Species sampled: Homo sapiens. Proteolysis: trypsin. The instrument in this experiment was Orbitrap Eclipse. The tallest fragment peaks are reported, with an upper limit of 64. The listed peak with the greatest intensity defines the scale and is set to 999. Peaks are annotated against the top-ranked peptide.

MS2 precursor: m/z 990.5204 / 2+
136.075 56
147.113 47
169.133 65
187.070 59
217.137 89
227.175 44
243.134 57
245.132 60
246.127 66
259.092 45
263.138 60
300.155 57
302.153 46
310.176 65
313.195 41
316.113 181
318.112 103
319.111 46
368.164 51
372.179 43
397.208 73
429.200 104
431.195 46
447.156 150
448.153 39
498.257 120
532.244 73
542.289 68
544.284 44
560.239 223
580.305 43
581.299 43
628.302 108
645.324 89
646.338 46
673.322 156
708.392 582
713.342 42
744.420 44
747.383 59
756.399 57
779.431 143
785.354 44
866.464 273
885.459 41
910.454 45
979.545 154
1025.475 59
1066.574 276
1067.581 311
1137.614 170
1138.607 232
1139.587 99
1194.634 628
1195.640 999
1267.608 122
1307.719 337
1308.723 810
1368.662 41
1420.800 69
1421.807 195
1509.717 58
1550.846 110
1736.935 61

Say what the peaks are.
* 147.113 = y1 +K
* 310.176 = y2 +Y
* 397.208 = y3 +S
* 498.257 = y4 +T
* 708.392 = y6 +PL
* 779.431 = y7 +A
* 866.464 = y8 +S
* 979.545 = y9 +L
* 1066.574 = y10 +S
* 1137.614 = y11 +A
* 1194.634 = y12 +G
* 1307.719 = y13 +L
* 1420.800 = y14 +I
* 245.132 = b2 +LM
* 302.153 = b3 +G
* 431.195 = b4 +E
* 560.239 = b5 +E
* 673.322 = b6 +I
* 217.137 = a2
* 532.244 = a5
* 645.324 = a6
* 187.070 = int. GE
* 227.175 = int. IL
* 243.134 = int. EI
* 259.092 = int. EE
* 316.113 = int. GEE
* 318.112 = int. MGE
* 372.179 = int. EEI
* 429.200 = int. GEEI
* 447.156 = int. MGEE
* 136.075 = immonium Y
* 1067.581 = y10 M+1

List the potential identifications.
LMGEEILGASLSAPLTSYK (prob. 99%)

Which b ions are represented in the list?
b2, b3, b4, b5 and b6.

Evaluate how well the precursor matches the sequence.
Calc. m/z 990.5215, error -1.2 ppm.

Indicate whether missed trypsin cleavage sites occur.
No missed sites.

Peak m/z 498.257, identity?
What appears at m/z 498.257 is y4, namely the last 4 residues (TSYK), charge 1+.